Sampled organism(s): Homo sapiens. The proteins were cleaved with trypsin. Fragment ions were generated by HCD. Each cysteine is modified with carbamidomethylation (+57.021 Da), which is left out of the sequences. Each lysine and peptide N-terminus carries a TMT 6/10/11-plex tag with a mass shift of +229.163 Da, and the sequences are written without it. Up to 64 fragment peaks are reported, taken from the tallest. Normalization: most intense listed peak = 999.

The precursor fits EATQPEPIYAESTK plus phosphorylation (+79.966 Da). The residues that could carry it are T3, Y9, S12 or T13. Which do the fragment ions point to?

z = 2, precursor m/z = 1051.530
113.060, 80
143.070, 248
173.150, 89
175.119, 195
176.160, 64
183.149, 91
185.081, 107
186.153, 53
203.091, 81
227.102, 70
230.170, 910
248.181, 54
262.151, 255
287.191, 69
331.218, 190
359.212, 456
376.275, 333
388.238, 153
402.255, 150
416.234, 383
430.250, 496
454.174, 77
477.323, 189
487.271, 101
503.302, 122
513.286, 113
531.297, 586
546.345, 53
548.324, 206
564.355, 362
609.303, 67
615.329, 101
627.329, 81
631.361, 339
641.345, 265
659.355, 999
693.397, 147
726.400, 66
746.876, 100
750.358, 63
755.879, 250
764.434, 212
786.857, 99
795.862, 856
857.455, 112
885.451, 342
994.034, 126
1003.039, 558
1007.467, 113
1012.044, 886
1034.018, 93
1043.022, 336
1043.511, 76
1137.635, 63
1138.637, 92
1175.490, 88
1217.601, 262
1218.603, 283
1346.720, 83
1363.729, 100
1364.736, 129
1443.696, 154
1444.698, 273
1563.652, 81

The assignment to Y9 agrees with y3 at 564.355, y4 at 693.397 and y5 at 764.434, while the assignment to S12 does not. Y9 accounts for y2 at 477.323, y3 at 564.355 and y5 at 764.434, which T13 cannot do. b3 at 531.297, b4 at 659.355 and b6 at 885.451 can be matched with the modification on Y9, but not with it on T3. The modification lies on Y9, hence EATQPEPIY[Phospho]AESTK.

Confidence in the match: 99%
Fragment matches: y1 (376.275), y2 (477.323), y3 (564.355), y4 (693.397), y5 (764.434), y6 (1007.467), y8 (1217.601), y8++ (609.303), y10 (1443.696), b1 (359.212), b2 (430.250), b3 (531.297), b4 (659.355), b6 (885.451), y3-H2O (546.345), b3-H2O (513.286), b4-H2O (641.345), a1 (331.218), a2 (402.255), a3 (503.302), a4 (631.361), a6 (857.455), int(PE) (227.102), int(PIY[Phospho]) (454.174), cleaved tag (230.170), y8 13C (1218.603)